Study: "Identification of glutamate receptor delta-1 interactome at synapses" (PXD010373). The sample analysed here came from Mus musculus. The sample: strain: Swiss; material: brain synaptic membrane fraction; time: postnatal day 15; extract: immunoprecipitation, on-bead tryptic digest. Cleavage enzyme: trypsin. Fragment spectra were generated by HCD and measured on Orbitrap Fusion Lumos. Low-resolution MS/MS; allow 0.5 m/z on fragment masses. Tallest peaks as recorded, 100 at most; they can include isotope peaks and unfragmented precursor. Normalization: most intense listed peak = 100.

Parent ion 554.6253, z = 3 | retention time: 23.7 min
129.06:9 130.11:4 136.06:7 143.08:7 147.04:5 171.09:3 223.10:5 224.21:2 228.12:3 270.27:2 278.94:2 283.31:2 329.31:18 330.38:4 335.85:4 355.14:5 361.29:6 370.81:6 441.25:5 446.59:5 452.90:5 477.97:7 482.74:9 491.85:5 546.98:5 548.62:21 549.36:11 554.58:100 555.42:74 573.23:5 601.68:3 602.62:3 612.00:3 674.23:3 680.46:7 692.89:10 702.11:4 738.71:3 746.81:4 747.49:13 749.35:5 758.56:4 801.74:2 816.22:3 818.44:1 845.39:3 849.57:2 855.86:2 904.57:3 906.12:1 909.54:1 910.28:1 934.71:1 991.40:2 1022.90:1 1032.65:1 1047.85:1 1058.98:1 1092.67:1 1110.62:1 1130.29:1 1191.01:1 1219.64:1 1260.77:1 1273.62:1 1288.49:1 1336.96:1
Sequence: RSPSAATSSHYLGSLK 99%
Error: +0.5 ppm | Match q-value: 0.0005 | Precursor neutral mass: 1660.854 Da | Order not shown by the fragments: R1-P3, S4-A6, L12-S14
Fragment matches: [(129.06, "a1 or y1-H2O"), (136.06, "immonium Y"), (147.04, "y1"), (171.09, "b3++"), (370.81, "b8-H2O++"), (441.25, "y13+++"), (452.90, "y8++"), (482.74, "b10-H2O++"), (491.85, "b10++"), (546.98, "y10++"), (548.62, "parent-H2O+++"), (573.23, "b11++"), (680.46, "y6"), (692.89, "b14-H2O++"), (702.11, "b14++"), (749.35, "b15-H2O++"), (845.39, "b9"), (904.57, "y8"), (991.40, "y9"), (1092.67, "y10")]